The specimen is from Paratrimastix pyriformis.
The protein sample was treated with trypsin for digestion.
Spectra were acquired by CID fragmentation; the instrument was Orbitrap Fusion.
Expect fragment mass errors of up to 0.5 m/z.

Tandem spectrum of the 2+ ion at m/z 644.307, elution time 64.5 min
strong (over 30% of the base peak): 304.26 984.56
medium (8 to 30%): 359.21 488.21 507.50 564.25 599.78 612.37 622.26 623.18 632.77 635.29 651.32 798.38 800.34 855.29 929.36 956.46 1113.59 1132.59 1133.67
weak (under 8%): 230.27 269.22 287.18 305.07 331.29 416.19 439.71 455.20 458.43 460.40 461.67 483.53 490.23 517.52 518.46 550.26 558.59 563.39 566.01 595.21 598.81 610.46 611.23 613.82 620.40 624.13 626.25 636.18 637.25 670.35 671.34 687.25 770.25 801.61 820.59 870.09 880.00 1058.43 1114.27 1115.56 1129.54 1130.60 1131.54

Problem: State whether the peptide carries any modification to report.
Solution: Yes, this peptide carries a TMT 6/10/11-plex tag on the N-terminus.

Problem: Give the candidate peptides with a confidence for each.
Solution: [TMT6plex]-EEYFGEER (secure)

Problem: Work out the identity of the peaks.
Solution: {"287.18": "y2-NH3", "304.26": "y2", "331.29": "a1", "359.21": "b1", "416.19": "y3-NH3", "460.40": "a2", "488.21": "b2", "490.23": "y4", "635.29": "prec-H2O²⁺", "637.25": "y5", "651.32": "b3", "798.38": "b4", "800.34": "y6", "855.29": "b5", "929.36": "y7", "956.46": "a6", "984.56": "b6", "1113.59": "b7"}